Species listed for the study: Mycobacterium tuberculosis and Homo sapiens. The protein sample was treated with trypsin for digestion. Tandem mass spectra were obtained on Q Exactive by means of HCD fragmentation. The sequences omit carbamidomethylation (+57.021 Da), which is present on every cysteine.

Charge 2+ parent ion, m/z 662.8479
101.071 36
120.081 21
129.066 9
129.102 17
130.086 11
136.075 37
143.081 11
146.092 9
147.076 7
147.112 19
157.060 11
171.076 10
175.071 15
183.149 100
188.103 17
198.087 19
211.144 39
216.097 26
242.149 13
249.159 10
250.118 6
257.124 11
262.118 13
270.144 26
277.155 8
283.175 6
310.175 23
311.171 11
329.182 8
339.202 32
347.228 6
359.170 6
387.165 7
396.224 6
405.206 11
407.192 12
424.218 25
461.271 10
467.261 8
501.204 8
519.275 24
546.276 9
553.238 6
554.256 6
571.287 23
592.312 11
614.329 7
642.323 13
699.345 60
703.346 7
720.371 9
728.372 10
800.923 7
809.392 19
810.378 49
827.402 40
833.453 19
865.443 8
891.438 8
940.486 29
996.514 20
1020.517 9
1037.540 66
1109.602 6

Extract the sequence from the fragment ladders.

The precursor, m/z 662.8479 with charge state 2+, has neutral mass 1323.681 Da.

The y series goes from the C-terminus, and its starting value is water plus a proton (19.018):
y1 147.112: +128.094 = K
y3 347.228: +200.116 = perhaps L/I + S, or T + V (order unknown)
y4 461.271: +114.043 = N
y5 592.312: +131.041 = M
y6 720.371: +128.059 = Q
y7 833.453: +113.082 = L/I
y8 996.514: +163.061 = Y
y9 1109.602: +113.088 = L/I
Gap from the last y ion to MH+: 215.09 = perhaps N + T, or Q + S (order unknown)

b ladder as read from the N-terminus, with a proton (1.007) as the base:
b2 216.097: +215.090 = perhaps N + T, or Q + S (order unknown)
b3 329.182: +113.085 = L/I

Reading, N- to C-terminus: [215.090 Da]LYLQMN[200.116 Da]K (unresolved stretches are given as masses). Each L may be isoleucine.

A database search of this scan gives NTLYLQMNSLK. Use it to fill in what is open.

- NT: calculated 215.091, observed 215.090
- SL: calculated 200.116, observed 200.116
Calculated mass 1323.686 Da; observed 1323.681 Da.

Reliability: 99%
Peak labels: [(101.071, "imm(Q)"), (129.102, "y1-H2O"), (130.086, "y1-NH3"), (136.075, "imm(Y)"), (147.112, "y1"), (188.103, "a2"), (198.087, "b2-H2O"), (216.097, "b2"), (311.171, "b3-H2O"), (329.182, "b3"), (347.228, "y3"), (461.271, "y4"), (592.312, "y5"), (703.346, "y6-NH3"), (720.371, "y6"), (833.453, "y7"), (996.514, "y8"), (1109.602, "y9")]